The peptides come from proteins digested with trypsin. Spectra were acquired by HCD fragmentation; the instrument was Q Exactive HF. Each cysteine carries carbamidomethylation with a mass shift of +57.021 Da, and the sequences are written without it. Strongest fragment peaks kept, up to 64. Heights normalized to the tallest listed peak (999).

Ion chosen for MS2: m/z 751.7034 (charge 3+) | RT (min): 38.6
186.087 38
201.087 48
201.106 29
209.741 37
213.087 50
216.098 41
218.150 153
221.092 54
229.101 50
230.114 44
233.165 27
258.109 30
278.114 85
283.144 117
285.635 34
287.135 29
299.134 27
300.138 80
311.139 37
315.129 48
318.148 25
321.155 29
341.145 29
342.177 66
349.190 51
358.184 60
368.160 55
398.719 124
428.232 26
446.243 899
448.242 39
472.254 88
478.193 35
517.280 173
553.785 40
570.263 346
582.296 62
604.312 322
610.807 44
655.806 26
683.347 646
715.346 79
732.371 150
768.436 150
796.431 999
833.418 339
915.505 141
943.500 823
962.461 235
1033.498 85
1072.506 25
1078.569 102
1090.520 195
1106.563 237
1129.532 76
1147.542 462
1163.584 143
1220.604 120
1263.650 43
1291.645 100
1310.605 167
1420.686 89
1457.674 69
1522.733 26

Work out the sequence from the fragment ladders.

The precursor, m/z 751.7034 with charge state 3+, has neutral mass 2252.088 Da.

We read the y series from the C-terminus, starting from water plus a proton (19.018):
y2 218.150: +199.132 = a mass that would fit A + K
y3 349.190: +131.040 = M
y4 446.243: +97.053 = P
y5 517.280: +71.037 = A
y6 604.312: +87.032 = S
y7 732.371: +128.059 = Q
y8 833.418: +101.047 = T
y9 962.461: +129.043 = E
y10 1033.498: +71.037 = A
y11 1090.520: +57.022 = G
y12 1147.542: +57.022 = G
y13 1310.605: +163.063 = Y
y14 1457.674: +147.069 = F
Subtracting the last y ion from MH+: 795.42 = a gap (residues unknown)

Stepping through the b ions from the N-terminus, beginning from a proton (1.007):
b 358.184: +357.177 = a gap (residues unknown)
b 570.263: +212.079 = a mass that would fit D + P
b 683.347: +113.084 = L/I
b 796.431: +113.084 = L/I
b 943.500: +147.069 = F
b 1106.563: +163.063 = Y
b 1163.584: +57.021 = G
b 1220.604: +57.020 = G
b 1291.645: +71.041 = A
b 1420.686: +129.041 = E

The steps fix (357.177 Da)(212.079 Da)LLFYGGAETQSAPM(199.132 Da), where a mass stands for residues that they leave open. I and L are not distinguished.

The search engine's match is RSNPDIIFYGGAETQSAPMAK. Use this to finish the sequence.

357.177 Da is RSN, whose residues add up to 357.176.
212.079 Da is PD, whose residues add up to 212.080.
199.132 Da is AK, whose residues add up to 199.132.
Peptide mass: 2252.090 Da (calculated).

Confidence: confident
Peak labels:
796.43	b7
446.24	y4
943.50	b8
683.35	b6
1147.54	y12
570.26	b5
833.42	y8
604.31	y6
1106.56	b9
962.46	y9
1090.52	y11
517.28	y5
1310.61	y13
218.15	y2
732.37	y7
768.44	a7
1163.58	b10
915.51	a8
398.72	b7^2
1220.60	b11
283.14	internal-FY-28
1078.57	a9
1291.65	b12
1420.69	b13
472.25	b8^2
278.11	internal-YGG
1033.50	y10
300.14	internal-APM
715.35	y7-17
1129.53	y12-18
1457.67	y14
342.18	b6^2
582.30	b10^2
358.18	b3
368.16	internal-FYG
221.09	internal-YG
349.19	y3
229.10	internal-PM
213.09	internal-PD
201.09	internal-AE
315.13	internal-GGAE
610.81	b11^2
230.11	internal-TQ
1263.65	a12
216.10	internal-QS
553.79	b9^2
186.09	internal-GGA
311.14	internal-FY
285.64	b5^2
258.11	internal-GAE
201.11	internal-PM-28
287.14	internal-QSA
299.13	internal-SNP
655.81	y13^2
428.23	y4-18
1072.51	y11-18